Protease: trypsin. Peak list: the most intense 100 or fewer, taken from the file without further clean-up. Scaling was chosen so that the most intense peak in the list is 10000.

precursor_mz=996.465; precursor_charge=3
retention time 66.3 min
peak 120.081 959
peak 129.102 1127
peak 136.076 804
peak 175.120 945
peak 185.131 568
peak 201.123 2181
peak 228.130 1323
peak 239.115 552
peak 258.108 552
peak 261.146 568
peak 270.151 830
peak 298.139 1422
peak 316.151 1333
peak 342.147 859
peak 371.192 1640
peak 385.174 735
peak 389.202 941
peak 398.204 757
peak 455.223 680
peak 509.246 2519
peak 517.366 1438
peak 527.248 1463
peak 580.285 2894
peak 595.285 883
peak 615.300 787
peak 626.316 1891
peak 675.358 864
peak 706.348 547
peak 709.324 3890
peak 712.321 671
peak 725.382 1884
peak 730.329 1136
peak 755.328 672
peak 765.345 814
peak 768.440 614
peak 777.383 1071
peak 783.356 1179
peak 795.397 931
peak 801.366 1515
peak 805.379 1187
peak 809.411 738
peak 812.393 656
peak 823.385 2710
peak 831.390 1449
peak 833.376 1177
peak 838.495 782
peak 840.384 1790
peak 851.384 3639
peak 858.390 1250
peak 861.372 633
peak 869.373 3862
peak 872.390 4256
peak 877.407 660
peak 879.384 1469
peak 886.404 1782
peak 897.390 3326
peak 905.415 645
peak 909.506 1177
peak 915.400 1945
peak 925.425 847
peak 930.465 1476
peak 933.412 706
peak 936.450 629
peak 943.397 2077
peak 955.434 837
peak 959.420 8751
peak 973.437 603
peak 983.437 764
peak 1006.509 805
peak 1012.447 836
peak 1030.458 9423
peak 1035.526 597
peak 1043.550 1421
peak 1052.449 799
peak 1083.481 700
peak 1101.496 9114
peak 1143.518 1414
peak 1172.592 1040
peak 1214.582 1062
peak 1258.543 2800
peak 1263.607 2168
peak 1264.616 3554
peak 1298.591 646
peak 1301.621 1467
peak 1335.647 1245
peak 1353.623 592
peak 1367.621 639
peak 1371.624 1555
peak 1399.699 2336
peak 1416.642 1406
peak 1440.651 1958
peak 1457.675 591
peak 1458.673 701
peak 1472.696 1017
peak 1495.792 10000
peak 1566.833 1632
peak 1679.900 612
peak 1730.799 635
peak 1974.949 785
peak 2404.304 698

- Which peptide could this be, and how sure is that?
  #1 LSSTPEDAGN[+0.9840]GIDISLDSLAASYEAGNYR: very likely

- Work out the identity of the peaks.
  y9 at 1030.458; y10 at 1101.496; y8 at 959.420; y7 at 872.390; y6 at 709.324; y5 at 580.285; b13 at 1258.543; y4 at 509.246; b2 at 201.123; b15-18 at 1440.651; b9-18 at 840.384; b4-18 at 371.192; b14 at 1371.624; b8 at 801.366; y12 at 1301.621; internal DIS-18 at 298.139; b12 at 1143.518; y13 at 1416.642; internal DIS at 316.151; b9 at 858.390; b8-18 at 783.356; b7 at 730.329; y11 at 1214.582; y1 at 175.120; b4 at 389.202; y9-18 at 1012.447; imm. Y at 136.076; b6 at 615.300; b15 at 1458.673; y10-18 at 1083.481; b7-18 at 712.321; b14-18 at 1353.623; internal LA at 185.131; internal EAG at 258.108

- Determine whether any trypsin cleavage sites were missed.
  Missed sites: 0.